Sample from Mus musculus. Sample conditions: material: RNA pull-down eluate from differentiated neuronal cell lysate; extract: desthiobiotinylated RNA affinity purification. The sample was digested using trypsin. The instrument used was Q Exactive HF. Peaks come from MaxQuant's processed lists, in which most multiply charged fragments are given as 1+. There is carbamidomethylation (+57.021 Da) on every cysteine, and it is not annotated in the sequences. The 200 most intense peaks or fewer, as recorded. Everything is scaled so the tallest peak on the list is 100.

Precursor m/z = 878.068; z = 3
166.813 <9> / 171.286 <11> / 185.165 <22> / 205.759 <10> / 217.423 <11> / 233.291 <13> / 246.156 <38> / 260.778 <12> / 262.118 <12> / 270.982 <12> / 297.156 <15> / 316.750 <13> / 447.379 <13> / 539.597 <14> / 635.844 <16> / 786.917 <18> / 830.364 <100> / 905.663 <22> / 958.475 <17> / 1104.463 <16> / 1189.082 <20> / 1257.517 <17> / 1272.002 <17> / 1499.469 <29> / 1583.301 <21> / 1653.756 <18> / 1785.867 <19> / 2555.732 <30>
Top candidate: SSSTAYMLVSSLTSEDSAVYFCAR
Confidence in the match: 60%
Not ruled out: none in contention
Precursor neutral mass: 2631.182 Da
Peak assignments:
m/z 246.156: y2